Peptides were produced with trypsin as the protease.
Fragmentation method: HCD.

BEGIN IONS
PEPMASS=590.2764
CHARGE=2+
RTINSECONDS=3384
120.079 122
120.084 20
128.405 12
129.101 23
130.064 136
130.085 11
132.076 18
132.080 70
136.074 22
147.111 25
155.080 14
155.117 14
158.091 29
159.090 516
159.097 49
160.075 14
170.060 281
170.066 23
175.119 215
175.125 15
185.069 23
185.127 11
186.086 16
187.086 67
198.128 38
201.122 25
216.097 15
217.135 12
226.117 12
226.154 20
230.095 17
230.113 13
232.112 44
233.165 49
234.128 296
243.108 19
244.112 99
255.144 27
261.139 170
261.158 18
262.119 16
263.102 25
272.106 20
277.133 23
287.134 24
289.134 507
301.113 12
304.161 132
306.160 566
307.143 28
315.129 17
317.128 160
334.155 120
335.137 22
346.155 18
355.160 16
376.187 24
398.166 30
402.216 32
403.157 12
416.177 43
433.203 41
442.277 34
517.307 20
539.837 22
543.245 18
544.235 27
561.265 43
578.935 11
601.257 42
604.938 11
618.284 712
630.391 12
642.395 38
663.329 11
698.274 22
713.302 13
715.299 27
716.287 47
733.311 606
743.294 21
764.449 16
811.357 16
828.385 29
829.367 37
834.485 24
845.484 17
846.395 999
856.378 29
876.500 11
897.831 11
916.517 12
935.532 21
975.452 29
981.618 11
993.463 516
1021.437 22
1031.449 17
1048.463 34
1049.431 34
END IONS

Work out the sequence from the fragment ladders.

Precursor neutral mass is 1178.538 Da (m/z 590.2764, charge state 2+).

y ions in order from the C-terminus, measured from water plus a proton (19.018):
y1 175.119: +156.101 = R
y2 304.161: +129.042 = E
y3 433.203: +129.042 = E
y4 561.265: +128.062 = Q
y5 618.284: +57.019 = G
y6 733.311: +115.027 = maybe D
y7 846.395: +113.084 = L/I
y8 993.463: +147.068 = F
Delta mass, final y ion to intact peptide (MH+): 186.08 = W

What the steps support is WFL[115.027]GQEER; they leave the rest open. Each L may be isoleucine.

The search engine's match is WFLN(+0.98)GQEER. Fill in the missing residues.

- N(+0.98): calculated 115.027, observed 115.027
Calculated mass 1178.536 Da; observed 1178.538 Da.

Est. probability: 0.99
Marked peaks: imm. F 120.079, y1-NH3 158.091, imm. W 159.090, y1 175.119, int(GQ) 186.086, int(FL-CO) 233.165, int(FL) 261.158, y2-NH3 287.134, int(N(+0.98)GQ) 301.113, y2 304.161, a2 306.160, int(GQE) 315.129, b2 334.155, int(FLN(+0.98)) 376.187, y3-NH3 416.177, y3 433.203, y4-NH3 544.235, y4 561.265, y5-NH3 601.257, y5 618.284, y6-H2O 715.299, y6-NH3 716.287, y6 733.311, y7-H2O 828.385, y7-NH3 829.367, y7 846.395, y8-H2O 975.452, y8 993.463